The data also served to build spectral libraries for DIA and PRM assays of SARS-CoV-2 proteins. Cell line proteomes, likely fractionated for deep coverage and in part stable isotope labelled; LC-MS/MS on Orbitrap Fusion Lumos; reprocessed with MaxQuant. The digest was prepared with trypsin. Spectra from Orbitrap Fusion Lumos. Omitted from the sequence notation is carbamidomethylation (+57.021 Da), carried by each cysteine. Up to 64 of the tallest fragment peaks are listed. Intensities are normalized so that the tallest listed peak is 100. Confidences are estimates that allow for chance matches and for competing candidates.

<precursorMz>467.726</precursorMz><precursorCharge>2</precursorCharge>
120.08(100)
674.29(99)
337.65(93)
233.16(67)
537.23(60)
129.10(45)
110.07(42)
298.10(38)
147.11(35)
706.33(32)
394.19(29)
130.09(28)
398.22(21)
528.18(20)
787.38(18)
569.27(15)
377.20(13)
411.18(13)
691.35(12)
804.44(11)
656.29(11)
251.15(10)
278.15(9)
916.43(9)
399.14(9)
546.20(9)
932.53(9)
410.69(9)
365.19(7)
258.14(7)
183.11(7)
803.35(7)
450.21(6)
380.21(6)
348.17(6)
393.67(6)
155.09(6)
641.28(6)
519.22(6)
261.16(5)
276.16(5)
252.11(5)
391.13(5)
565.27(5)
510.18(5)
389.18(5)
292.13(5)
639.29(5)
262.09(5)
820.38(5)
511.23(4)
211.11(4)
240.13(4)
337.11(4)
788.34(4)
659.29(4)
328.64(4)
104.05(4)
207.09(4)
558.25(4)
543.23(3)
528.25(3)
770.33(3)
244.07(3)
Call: FLHCTEK [near certain]
Share of listed intensity explained: 77%; Bond coverage: 6 of 6; Neutral mass: 933.437 Da; Residues whose order the peaks leave open: none
Assignments: 120.08 imm(F), 674.29 y(5), 337.65 y(5)^2+, 233.16 a(2), 537.23 y(4), 129.10 y(1)-H2O, 110.07 imm(H), 298.10 int(HC), 147.11 y(1), 394.19 y(6)^2+, 130.09 y(1)-NH3, 398.22 b(3), 528.18 int(HCTE), 787.38 y(6), 377.20 y(3), 411.18 int(LHC), 656.29 y(5)-H2O, 251.15 int(LH), 399.14 int(HCT), 258.14 y(2)-H2O, 380.21 b(3)-H2O, 519.22 y(4)-H2O, 261.16 b(2), 276.16 y(2), 391.13 int(CTE), 262.09 int(CT), 788.34 b(6), 328.64 y(5)-H2O^2+, 558.25 b(4), 770.33 b(6)-H2O, 244.07 int(CT-H2O)